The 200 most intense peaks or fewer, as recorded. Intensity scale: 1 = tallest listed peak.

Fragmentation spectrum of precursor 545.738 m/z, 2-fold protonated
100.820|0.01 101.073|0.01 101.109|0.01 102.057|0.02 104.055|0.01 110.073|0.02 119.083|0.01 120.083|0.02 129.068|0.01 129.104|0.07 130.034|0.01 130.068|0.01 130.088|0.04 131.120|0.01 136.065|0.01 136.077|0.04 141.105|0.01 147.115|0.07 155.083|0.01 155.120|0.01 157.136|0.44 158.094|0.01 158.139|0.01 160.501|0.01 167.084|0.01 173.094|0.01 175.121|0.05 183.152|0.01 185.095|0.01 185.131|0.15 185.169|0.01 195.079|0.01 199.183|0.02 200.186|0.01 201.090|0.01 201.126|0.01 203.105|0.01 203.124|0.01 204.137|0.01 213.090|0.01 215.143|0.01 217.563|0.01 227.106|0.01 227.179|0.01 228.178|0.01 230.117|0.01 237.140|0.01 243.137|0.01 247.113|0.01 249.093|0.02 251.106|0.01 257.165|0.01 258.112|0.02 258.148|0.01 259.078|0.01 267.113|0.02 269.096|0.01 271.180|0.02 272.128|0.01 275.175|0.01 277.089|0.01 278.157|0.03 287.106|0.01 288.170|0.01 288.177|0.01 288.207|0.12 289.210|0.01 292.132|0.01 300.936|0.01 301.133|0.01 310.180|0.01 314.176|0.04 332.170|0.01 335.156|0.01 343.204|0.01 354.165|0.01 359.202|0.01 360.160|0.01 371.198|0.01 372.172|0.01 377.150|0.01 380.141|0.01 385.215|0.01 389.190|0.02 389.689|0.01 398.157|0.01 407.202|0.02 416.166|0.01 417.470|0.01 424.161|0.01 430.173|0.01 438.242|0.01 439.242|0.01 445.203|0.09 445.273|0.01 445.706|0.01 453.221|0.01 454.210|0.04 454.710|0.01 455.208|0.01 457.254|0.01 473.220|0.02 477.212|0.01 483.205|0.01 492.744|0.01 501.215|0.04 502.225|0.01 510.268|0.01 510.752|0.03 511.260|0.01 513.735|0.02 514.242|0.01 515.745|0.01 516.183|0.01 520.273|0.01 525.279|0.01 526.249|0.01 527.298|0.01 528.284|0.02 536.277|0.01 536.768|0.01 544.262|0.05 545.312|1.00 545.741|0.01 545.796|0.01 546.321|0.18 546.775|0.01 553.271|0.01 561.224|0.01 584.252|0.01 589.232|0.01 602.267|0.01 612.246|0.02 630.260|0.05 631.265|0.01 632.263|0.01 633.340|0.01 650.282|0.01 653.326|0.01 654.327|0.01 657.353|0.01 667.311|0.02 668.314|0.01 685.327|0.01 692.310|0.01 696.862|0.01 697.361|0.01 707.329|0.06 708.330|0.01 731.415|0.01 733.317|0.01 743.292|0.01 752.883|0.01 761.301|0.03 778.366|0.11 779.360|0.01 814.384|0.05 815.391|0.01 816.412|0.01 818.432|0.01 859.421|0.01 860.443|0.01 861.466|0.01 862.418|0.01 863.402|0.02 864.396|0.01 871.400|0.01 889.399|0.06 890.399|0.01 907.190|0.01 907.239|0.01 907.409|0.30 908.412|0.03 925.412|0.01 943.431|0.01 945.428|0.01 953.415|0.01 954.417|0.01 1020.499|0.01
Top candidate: M(+15.99)EFNDYQK
Confidence: 90%
Formula: C47H67N11O17S
Calculated monoisotopic mass: 1089.4437 Da
Cleavages seen: 7 of 7
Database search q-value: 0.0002
From protein: Nucleoside triphosphate pyrophosphohydrolase family protein (RAK27_05995, A0AAW9JRQ8)
Organism: Carnobacterium maltaromaticum
Measured neutral mass: 1089.461 Da
Residues the ladder does not order: none
Assignments:
* 147.12 = y1
* 275.18 = y2
* 438.24 = y3
* 553.27 = y4
* 667.31 = y5
* 814.38 = y6
* 943.43 = y7
* 277.09 = b2
* 424.16 = b3
* 129.10 = y1-H2O
* 130.09 = y1-NH3
* 257.17 = y2-H2O
* 258.15 = y2-NH3
* 650.28 = y5-NH3
* 925.41 = y7-H2O
* 213.09 = b2-CH4SO
* 259.08 = b2-H2O
* 360.16 = b3-CH4SO
* 589.23 = b5-CH4SO
* 249.09 = a2
* 513.74 = precursor-CH4SO++
* 545.74 = precursor++
* 101.07 = immonium Q
* 101.11 = immonium K
* 102.06 = immonium E
* 104.06 = immonium M
* 120.08 = immonium F
* 136.08 = immonium Y
* 439.24 = y3 isotope
* 514.24 = precursor-CH4SO++ isotope
* 668.31 = y5 isotope
* 815.39 = y6 isotope
Probably mixed in: AIEAYHEMK, 2+, precursor 546.27. Ions: b2 185.13, y2 278.16, b3 314.18, b4 385.22, y3 407.20, y4 544.26, y5 707.33, y6 778.37, y7 907.41, b8 945.43, y8 1020.50

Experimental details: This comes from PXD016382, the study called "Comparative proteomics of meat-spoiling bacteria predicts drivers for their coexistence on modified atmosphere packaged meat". Conditions of this sample: material: bacterial cells; medium: meat simulation medium; time: exponential growth phase. The digesting enzyme was trypsin. Fragmentation: HCD; instrument: Q Exactive HF-X.